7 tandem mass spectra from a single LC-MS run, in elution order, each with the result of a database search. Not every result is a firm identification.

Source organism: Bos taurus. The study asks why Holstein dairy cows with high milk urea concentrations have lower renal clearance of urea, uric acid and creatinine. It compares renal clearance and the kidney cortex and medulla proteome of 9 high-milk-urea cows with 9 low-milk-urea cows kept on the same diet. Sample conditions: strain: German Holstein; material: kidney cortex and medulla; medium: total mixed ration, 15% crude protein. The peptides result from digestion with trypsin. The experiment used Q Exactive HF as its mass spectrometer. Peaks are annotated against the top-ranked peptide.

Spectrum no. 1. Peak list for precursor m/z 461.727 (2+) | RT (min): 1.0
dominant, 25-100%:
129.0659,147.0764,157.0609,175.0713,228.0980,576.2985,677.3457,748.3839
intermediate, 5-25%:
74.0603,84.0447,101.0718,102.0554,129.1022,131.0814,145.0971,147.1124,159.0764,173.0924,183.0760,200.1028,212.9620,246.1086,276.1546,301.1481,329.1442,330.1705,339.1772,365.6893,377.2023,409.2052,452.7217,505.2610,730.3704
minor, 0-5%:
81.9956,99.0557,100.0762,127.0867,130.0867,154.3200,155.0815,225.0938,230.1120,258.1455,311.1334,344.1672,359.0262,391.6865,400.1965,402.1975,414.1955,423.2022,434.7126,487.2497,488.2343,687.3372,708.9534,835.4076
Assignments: 74.0603 is immonium T; 84.0447 is immonium E-H2O; 101.0718 is immonium Q; 102.0554 is immonium E; 129.1022 is y1-H2O; 130.0867 is y1-NH3; 131.0814 is SA-CO internal; 145.0971 is AT-CO internal; 147.0764 is a2; 147.1124 is y1; 155.0815 is AT-H2O internal; 157.0609 is b2-H2O; 159.0764 is SA internal; 173.0924 is AT internal; 175.0713 is b2; 200.1028 is AQ internal; 228.0980 is b3-H2O; 230.1120 is QT internal; 246.1086 is b3; 258.1455 is y2-H2O; 276.1546 is y2; 301.1481 is TAQ internal; 329.1442 is b4-H2O; 330.1705 is y6-H2O++; 339.1772 is y6++; 365.6893 is y7-H2O++; 377.2023 is y3; 402.1975 is TAQT internal; 409.2052 is y8-H2O++; 452.7217 is parent-H2O++; 487.2497 is y4-H2O; 488.2343 is y4-NH3; 505.2610 is y4; 576.2985 is y5; 677.3457 is y6; 730.3704 is y7-H2O; 748.3839 is y7; 835.4076 is y8
Best candidate: SSATAQTEK, probability 0.99

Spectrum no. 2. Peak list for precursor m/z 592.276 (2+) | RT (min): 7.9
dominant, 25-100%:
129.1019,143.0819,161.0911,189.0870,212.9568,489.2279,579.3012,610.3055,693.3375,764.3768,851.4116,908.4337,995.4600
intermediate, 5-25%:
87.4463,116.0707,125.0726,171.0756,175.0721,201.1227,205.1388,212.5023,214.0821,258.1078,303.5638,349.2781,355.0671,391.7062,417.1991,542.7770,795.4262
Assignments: 129.1019 is y1-H2O; 161.0911 is a2; 171.0756 is b2-H2O; 175.0721 is SS internal; 189.0870 is b2; 258.1078 is b3-H2O; 417.1991 is y8-H2O++; 489.2279 is y10-H2O++; 579.3012 is y5; 693.3375 is y6; 764.3768 is y7; 851.4116 is y8; 908.4337 is y9; 995.4600 is y10
Best candidate: TSSGSANTETTK, probability 0.99

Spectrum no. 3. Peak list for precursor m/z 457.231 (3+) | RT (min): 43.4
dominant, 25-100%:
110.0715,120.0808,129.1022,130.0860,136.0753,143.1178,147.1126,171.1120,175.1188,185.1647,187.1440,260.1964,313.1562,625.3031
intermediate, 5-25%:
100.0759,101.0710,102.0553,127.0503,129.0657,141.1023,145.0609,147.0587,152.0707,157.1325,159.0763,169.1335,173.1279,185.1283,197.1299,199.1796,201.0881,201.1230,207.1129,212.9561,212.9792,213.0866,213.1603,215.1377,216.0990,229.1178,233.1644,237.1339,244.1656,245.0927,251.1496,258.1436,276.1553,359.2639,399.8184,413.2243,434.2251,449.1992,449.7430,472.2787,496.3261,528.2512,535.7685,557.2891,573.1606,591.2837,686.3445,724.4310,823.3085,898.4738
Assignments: 102.0553 is immonium E; 110.0715 is immonium H; 129.1022 is y1-H2O; 130.0860 is y1-NH3; 143.1178 is a2; 147.1126 is y1; 171.1120 is b2; 260.1964 is y2; 359.2639 is y3; 449.7430 is y7++; 496.3261 is y4; 535.7685 is y9++; 591.2837 is y10-H2O++; 724.4310 is y6; 898.4738 is y7
Best candidate: AVEGDC[Propionamide]DIHVLK, probability 0.99

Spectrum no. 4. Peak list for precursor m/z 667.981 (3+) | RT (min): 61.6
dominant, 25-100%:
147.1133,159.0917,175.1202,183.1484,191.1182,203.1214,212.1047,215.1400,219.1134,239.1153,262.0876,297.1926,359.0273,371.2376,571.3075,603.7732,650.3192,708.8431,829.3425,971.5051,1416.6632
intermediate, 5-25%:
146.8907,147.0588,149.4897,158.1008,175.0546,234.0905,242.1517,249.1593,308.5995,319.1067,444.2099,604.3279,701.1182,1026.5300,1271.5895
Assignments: 147.0588 is a1; 147.1133 is y1; 212.1047 is GPG internal; 234.0905 is a2; 262.0876 is b2; 319.1067 is b3; 603.7732 is y10++; 708.8431 is y12++; 829.3425 is y7; 1416.6632 is y12
Best candidate: C[Propionamide]SGPGLPLYTLHN[Deamidated]SNNDK, probability 0.35; alternatively C[Propionamide]SGPGLPLYTLHNSN[Deamidated]NDK, probability 0.30; alternatively C[Propionamide]SGPGLPLYTLHNSNN[Deamidated]DK, probability 0.20
The doubt is over which residue is modified.

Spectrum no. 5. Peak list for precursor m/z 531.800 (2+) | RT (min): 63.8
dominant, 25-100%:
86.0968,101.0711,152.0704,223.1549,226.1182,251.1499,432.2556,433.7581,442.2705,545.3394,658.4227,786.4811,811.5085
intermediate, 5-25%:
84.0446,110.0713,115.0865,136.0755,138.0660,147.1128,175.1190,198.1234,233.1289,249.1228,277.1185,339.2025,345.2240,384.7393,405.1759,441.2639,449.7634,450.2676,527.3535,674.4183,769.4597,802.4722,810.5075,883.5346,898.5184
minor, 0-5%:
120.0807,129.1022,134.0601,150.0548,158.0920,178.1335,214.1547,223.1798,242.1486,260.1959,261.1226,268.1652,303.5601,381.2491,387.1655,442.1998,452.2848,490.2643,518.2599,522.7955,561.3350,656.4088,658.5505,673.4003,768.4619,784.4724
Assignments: 84.0446 is immonium Q-NH3; 86.0968 is immonium L/I; 101.0711 is immonium Q; 136.0755 is immonium Y; 158.0920 is y1-NH3; 175.1190 is y1; 214.1547 is QL-CO internal; 242.1486 is QL internal; 249.1228 is a2; 277.1185 is b2; 345.2240 is y3; 384.7393 is y7-H2O++; 387.1655 is b3-H2O; 405.1759 is b3; 432.2556 is y4; 441.2639 is y8-H2O++; 450.2676 is y8++; 490.2643 is a4; 518.2599 is b4; 522.7955 is parent-H2O++; 545.3394 is y5; 658.4227 is y6; 769.4597 is y7-NH3; 786.4811 is y7
Best candidate: YP[Oxidation]QLLSGIR, probability 0.40

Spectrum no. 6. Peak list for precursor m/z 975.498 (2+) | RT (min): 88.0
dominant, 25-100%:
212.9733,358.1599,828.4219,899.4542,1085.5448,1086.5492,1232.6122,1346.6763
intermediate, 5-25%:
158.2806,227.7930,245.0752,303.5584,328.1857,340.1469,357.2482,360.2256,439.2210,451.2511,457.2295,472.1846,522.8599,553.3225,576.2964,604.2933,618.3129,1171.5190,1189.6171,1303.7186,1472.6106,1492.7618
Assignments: 245.0752 is b2; 328.1857 is DLV internal; 340.1469 is b3-H2O; 357.2482 is y3; 358.1599 is b3; 360.2256 is LVF internal; 439.2210 is b4-H2O; 457.2295 is b4; 472.1846 is APEC[Propionamide] internal; 576.2964 is a5; 604.2933 is b5; 828.4219 is y7; 899.4542 is y8; 1085.5448 is y9; 1086.5492 is y9 isotope; 1232.6122 is y10; 1492.7618 is y12
Best candidate: EDLVFIFWAPEC[Propionamide]APLK as its M+1 isotope, probability 0.99

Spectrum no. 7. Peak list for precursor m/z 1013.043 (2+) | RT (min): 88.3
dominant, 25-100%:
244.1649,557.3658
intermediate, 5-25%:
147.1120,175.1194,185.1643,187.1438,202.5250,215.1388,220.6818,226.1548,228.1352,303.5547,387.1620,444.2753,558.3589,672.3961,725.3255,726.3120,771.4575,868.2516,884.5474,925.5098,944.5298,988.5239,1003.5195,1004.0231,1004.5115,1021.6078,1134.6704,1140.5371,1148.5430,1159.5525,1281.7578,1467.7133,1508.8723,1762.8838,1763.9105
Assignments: 147.1120 is y1; 226.1548 is y2-H2O; 228.1352 is NI internal; 244.1649 is y2; 387.1620 is SGNQ internal; 444.2753 is y4; 557.3658 is y5; 672.3961 is y6; 725.3255 is b7-H2O; 726.3120 is b7-NH3; 771.4575 is y7; 884.5474 is y8; 1003.5195 is parent-H2O++; 1004.0231 is parent-NH3++; 1021.6078 is y9; 1134.6704 is y10; 1140.5371 is b10; 1281.7578 is y11; 1467.7133 is b13; 1508.8723 is y13; 1762.8838 is b16-H2O; 1763.9105 is b16-NH3
Best candidate: ESGNQNIFLHIVDLSLPK as its M+1 isotope, probability 0.99